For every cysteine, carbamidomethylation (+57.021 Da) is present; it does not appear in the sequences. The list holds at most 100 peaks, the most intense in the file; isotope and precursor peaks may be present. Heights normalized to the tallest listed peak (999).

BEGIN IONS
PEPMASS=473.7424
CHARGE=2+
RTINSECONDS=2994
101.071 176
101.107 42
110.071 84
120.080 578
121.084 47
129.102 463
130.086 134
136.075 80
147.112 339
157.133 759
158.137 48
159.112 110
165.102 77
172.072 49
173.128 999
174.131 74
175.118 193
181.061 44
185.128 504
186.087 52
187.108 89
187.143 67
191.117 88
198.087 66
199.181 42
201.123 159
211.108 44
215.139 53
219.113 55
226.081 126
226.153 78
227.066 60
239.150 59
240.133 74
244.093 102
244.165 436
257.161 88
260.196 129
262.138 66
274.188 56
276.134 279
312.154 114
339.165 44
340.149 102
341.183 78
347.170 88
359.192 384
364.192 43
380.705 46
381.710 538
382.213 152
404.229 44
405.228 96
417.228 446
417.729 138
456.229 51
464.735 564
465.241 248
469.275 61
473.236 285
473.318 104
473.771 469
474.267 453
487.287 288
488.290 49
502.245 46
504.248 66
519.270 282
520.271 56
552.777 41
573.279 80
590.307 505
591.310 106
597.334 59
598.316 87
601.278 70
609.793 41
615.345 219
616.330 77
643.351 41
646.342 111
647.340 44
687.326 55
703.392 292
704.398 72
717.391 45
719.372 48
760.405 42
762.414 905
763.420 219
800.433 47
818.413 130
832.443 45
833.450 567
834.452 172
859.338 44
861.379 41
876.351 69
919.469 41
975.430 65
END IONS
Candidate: QDIANMVR (confidence 99%)
PTMs: none | Elemental formula: C38H67N13O13S | Monoisotopic mass: 945.4702 Da | Precursor error: +0.0 ppm | Explained intensity: 20% | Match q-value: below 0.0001 | Precursor neutral mass: 945.470 Da | Residues whose order the peaks leave open: none
Peak identities:
| m/z | ion |
|---|---|
| 101.071 | a1 |
| 175.118 | y1 |
| 226.081 | b2-H2O |
| 227.066 | b2-NH3 |
| 244.093 | b2 |
| 257.161 | y2-NH3 |
| 274.188 | y2 |
| 339.165 | b3-H2O |
| 340.149 | b3-NH3 |
| 405.228 | y3 |
| 464.735 | p-H2O 2+ |
| 465.241 | p-H2O 2+ isotope |
| 502.245 | y4-NH3 |
| 519.270 | y4 |
| 520.271 | y4 isotope |
| 573.279 | y5-NH3 |
| 590.307 | y5 |
| 591.310 | y5 isotope |
| 703.392 | y6 |
| 704.398 | y6 isotope |
| 818.413 | y7 |

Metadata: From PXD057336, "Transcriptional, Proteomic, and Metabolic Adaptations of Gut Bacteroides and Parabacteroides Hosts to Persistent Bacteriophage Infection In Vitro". The peptides come from proteins digested with trypsin. Recorded with HCD fragmentation (instrument: Orbitrap Exploris 480).